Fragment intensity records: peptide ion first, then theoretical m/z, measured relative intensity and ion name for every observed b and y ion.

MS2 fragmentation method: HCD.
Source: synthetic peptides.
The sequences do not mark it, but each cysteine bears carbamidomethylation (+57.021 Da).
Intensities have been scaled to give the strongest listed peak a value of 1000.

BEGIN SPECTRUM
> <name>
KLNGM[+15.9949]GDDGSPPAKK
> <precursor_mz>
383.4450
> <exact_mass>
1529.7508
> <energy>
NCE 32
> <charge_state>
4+
#, peak_mz, Height, annotation
1, 147.11, 184, y1
2, 222.15, 29, y4²⁺
3, 270.68, 437, y5²⁺
4, 275.21, 271, y2
5, 280.65, 32, b5²⁺
6, 314.19, 48, y6²⁺
7, 342.71, 40, y7²⁺
8, 346.24, 195, y3
9, 356.23, 130, b3
10, 400.22, 66, y8²⁺
11, 413.25, 444, b4
12, 424.18, 26, b8²⁺
13, 443.30, 1000, y4
14, 486.24, 53, y10²⁺
15, 540.35, 968, y5
16, 627.38, 58, y6
17, 684.40, 90, y7
18, 732.33, 38, b7
19, 799.43, 60, y8
END SPECTRUM

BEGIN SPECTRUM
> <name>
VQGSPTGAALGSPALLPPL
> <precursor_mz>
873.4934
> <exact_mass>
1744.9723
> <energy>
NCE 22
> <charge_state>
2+
#, peak_mz, Height, annotation
1, 229.15, 42, y2
2, 326.21, 1000, y3
3, 439.29, 32, y4
4, 769.38, 21, b9
5, 882.47, 33, b10
6, 1026.52, 35, b12
7, 1194.61, 13, b14
8, 1307.70, 66, b15
9, 1420.78, 606, b16
END SPECTRUM

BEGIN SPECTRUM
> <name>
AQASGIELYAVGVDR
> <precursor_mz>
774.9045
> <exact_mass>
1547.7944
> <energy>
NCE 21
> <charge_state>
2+
#, peak_mz, Height, annotation
1, 175.12, 65, y1
2, 200.10, 880, b2
3, 271.14, 533, b3
4, 290.15, 210, y2
5, 358.17, 220, b4
6, 389.21, 103, y3
7, 415.19, 126, b5
8, 446.24, 1000, y4
9, 528.28, 460, b6
10, 545.30, 368, y5
11, 567.81, 7, y10²⁺
12, 596.32, 11, y11²⁺
13, 616.34, 571, y6
14, 639.84, 21, y12²⁺
15, 657.32, 215, b7
16, 675.36, 298, y13²⁺
17, 739.39, 69, y14²⁺
18, 770.40, 291, b8
19, 779.40, 651, y7
20, 892.49, 359, y8
21, 933.47, 176, b9
22, 1004.50, 135, b10
23, 1021.53, 785, y9
24, 1103.57, 214, b11
25, 1134.62, 131, y10
26, 1160.59, 31, b12
27, 1191.64, 282, y11
28, 1259.66, 42, b13
29, 1278.67, 375, y12
30, 1349.71, 420, y13
31, 1374.69, 10, b14
END SPECTRUM

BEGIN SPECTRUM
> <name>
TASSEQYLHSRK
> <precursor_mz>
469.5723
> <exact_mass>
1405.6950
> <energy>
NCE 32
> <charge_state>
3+
#, peak_mz, Height, annotation
1, 147.11, 80, y1
2, 173.09, 302, b2
3, 264.16, 20, y4²⁺
4, 303.21, 26, y2
5, 390.25, 125, y3
6, 402.23, 41, y6²⁺
7, 466.26, 95, y7²⁺
8, 527.30, 181, y4
9, 530.78, 92, y8²⁺
10, 574.30, 239, y9²⁺
11, 617.81, 1000, y10²⁺
12, 640.39, 125, y5
13, 653.33, 217, y11²⁺
14, 803.45, 99, y6
15, 931.51, 34, y7
16, 1060.55, 21, y8
END SPECTRUM

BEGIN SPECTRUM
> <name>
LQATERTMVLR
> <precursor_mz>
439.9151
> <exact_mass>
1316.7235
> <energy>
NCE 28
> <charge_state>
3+
#, peak_mz, Height, annotation
1, 175.12, 48, y1
2, 242.15, 97, b2
3, 288.20, 8, y2
4, 387.27, 18, y3
5, 388.23, 21, y6²⁺
6, 452.76, 15, y7²⁺
7, 503.28, 126, y8²⁺
8, 518.31, 6, y4
9, 538.80, 1000, y9²⁺
10, 543.28, 5, b5
11, 602.83, 436, y10²⁺
12, 619.36, 14, y5
END SPECTRUM

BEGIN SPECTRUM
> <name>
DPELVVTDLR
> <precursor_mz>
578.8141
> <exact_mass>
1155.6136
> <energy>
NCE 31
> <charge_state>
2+
#, peak_mz, Height, annotation
1, 175.12, 87, y1
2, 213.09, 252, b2
3, 288.20, 228, y2
4, 342.13, 771, b3
5, 403.23, 56, y3
6, 455.21, 346, b4
7, 504.28, 265, y4
8, 521.30, 50, y9²⁺
9, 554.28, 162, b5
10, 603.35, 745, y5
11, 653.35, 10, b6
12, 702.41, 1000, y6
13, 815.50, 436, y7
14, 944.54, 185, y8
END SPECTRUM

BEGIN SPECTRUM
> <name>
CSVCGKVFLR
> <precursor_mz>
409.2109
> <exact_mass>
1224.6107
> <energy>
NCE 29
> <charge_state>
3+
#, peak_mz, Height, annotation
1, 175.12, 237, y1
2, 248.07, 38, b2
3, 288.20, 137, y2
4, 331.72, 21, y5²⁺
5, 347.14, 36, b3
6, 360.23, 96, y6²⁺
7, 435.27, 455, y3
8, 440.25, 1000, y7²⁺
9, 489.78, 207, y8²⁺
10, 533.30, 207, y9²⁺
11, 534.34, 469, y4
12, 662.43, 78, y5
13, 719.46, 296, y6
14, 879.49, 335, y7
END SPECTRUM

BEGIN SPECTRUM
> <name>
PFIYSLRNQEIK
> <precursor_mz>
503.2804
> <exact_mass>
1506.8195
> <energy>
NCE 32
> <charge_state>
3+
#, peak_mz, Height, annotation
1, 147.11, 520, y1
2, 245.13, 615, b2
3, 260.20, 363, y2
4, 358.21, 125, b3
5, 439.25, 29, b7²⁺
6, 494.28, 151, y8²⁺
7, 560.30, 142, b9²⁺
8, 575.81, 522, y9²⁺
9, 624.82, 162, b10²⁺
10, 632.36, 1000, y10²⁺
11, 705.89, 983, y11²⁺
12, 987.56, 86, y8
13, 1150.62, 71, y9
END SPECTRUM

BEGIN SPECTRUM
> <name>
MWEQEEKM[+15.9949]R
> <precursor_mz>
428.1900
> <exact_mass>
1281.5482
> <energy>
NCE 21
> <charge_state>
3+
#, peak_mz, Height, annotation
1, 175.12, 5, y1
2, 225.63, 2, y3²⁺
3, 318.13, 66, b2
4, 322.15, 6, y2
5, 354.67, 3, y5²⁺
6, 418.70, 47, y6²⁺
7, 447.17, 5, b3
8, 450.25, 9, y3
9, 483.22, 419, y7²⁺
10, 576.26, 1000, y8²⁺
11, 579.29, 9, y4
12, 704.27, 4, b5
13, 708.33, 10, y5
14, 836.39, 12, y6
15, 965.44, 3, y7
END SPECTRUM

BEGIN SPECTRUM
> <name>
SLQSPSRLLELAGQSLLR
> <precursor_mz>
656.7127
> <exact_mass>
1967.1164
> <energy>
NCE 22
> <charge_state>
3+
#, peak_mz, Height, annotation
1, 175.12, 54, y1
2, 201.12, 152, b2
3, 288.20, 78, y2
4, 308.69, 32, y5²⁺
5, 329.18, 116, b3
6, 337.20, 9, y6²⁺
7, 372.72, 42, y7²⁺
8, 378.70, 7, b7²⁺
9, 401.29, 51, y3
10, 416.21, 81, b4
11, 429.26, 97, y8²⁺
12, 435.25, 31, b8²⁺
13, 488.32, 124, y4
14, 491.79, 112, b9²⁺
15, 493.79, 34, y9²⁺
16, 556.31, 481, b10²⁺
17, 612.85, 713, b11²⁺
18, 616.38, 130, y5
19, 648.37, 656, b12²⁺
20, 673.40, 1000, y6
21, 676.88, 106, b13²⁺
22, 684.92, 8, y12²⁺
23, 728.44, 13, y13²⁺
24, 740.91, 68, b14²⁺
25, 744.44, 428, y7
26, 756.40, 8, b7
27, 776.96, 536, y14²⁺
28, 784.43, 69, b15²⁺
29, 820.48, 894, y15²⁺
30, 840.97, 37, b16²⁺
31, 857.52, 167, y8
32, 869.48, 43, b8
33, 884.51, 636, y16²⁺
34, 897.51, 53, b17²⁺
35, 982.57, 59, b9
36, 986.56, 134, y9
37, 1111.61, 207, b10
38, 1224.69, 36, b11
39, 1295.73, 10, b12
40, 1352.75, 13, b13
END SPECTRUM

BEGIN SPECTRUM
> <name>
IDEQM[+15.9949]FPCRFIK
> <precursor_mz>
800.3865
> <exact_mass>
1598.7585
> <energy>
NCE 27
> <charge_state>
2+
#, peak_mz, Height, annotation
1, 147.11, 221, y1
2, 229.12, 34, b2
3, 260.20, 62, y2
4, 358.16, 41, b3
5, 486.22, 65, b4
6, 621.81, 222, y9²⁺
7, 633.25, 125, b5
8, 670.79, 245, b10²⁺
9, 686.33, 1000, y10²⁺
10, 727.33, 114, b11²⁺
11, 743.84, 257, y11²⁺
12, 780.32, 71, b6
13, 820.45, 775, y6
14, 967.52, 210, y7
15, 1114.55, 126, y8
16, 1340.58, 65, b10
17, 1453.66, 154, b11
END SPECTRUM